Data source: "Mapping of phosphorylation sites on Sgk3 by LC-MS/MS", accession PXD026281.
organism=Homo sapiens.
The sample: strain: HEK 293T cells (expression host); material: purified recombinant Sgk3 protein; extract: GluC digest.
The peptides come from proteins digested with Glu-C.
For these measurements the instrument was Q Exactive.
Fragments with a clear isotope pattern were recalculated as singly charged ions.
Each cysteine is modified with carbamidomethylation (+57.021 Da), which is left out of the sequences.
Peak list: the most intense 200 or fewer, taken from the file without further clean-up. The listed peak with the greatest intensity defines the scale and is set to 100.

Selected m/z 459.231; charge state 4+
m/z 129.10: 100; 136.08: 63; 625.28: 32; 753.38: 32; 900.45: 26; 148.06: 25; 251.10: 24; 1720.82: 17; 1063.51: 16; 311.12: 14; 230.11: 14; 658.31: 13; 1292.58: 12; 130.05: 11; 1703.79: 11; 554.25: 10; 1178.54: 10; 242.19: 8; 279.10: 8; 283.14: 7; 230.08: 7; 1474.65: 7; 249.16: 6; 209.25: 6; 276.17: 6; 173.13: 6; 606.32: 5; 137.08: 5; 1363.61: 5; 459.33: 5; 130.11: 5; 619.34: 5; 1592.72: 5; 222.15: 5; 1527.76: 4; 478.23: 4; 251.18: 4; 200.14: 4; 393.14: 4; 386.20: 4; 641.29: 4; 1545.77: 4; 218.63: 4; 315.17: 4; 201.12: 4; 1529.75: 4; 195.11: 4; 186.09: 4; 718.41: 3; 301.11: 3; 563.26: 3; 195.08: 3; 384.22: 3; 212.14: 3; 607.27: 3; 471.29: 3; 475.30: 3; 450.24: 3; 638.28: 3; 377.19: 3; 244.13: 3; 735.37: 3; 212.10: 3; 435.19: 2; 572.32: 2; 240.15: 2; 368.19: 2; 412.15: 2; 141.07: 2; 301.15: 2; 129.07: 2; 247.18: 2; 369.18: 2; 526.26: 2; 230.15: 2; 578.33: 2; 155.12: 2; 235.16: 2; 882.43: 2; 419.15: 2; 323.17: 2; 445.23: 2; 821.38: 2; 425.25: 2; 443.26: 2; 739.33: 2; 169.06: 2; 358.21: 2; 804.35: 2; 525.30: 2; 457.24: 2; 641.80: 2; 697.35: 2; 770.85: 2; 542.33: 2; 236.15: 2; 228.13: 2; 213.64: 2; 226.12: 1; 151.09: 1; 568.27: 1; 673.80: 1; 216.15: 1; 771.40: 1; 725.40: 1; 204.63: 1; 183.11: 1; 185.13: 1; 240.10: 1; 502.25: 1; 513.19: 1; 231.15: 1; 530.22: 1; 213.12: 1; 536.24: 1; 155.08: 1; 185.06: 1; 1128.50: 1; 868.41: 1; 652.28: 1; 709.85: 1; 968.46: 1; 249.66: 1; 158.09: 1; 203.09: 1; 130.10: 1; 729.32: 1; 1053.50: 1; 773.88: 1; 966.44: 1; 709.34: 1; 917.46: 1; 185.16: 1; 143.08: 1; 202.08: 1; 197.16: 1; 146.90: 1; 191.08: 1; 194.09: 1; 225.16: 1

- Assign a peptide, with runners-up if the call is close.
  LKTQANDYFKAKDYE
How sure: 99%

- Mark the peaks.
  y1-H2O 130.05 | immonium Y 136.08 | immonium Y iso1 137.08 | y1 148.06 | internal AN-CO 158.09 | internal AN 186.09 | internal KA 200.14 | internal ND-CO 202.08 | internal TQ-H2O 212.10 | internal KT-H2O 212.14 | b2-NH3 225.16 | internal ND 230.08 | internal TQ 230.11 | internal KT 230.15 | b4 2+ 236.15 | b2 242.19 | internal KD 244.13 | internal DY-CO 251.10 | internal FK 276.17 | internal DY 279.10 | internal AND 301.11 | internal TQA 301.15 | y2 311.12 | internal AKD 315.17 | internal KTQ 358.21 | y6 2+ 377.19 | b7 2+ 386.20 | internal NDY 393.14 | internal KAKD 443.26 | b4 471.29 | internal FKAK 475.30 | internal AKDY 478.23 | b5-NH3 525.30 | y4-H2O 536.24 | b5 542.33 | y4 554.25 | y5-H2O 607.27 | y5 625.28 | y10-NH3 2+ 638.28 | y11-NH3 2+ 673.80 | y6-H2O 735.37 | y6 753.38 | b7 771.40 | y7-H2O 882.43 | y7 900.45 | prec 2+ 917.46 | y8 1063.51 | y9 1178.54 | y10 1292.58 | y11 1363.61 | y12-NH3 1474.65 | y13 1592.72 | y14-NH3 1703.79 | y14 1720.82

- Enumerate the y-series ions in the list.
  y1, y2, y4, y5, y6, y7, y8, y9, y10, y11, y13 and y14.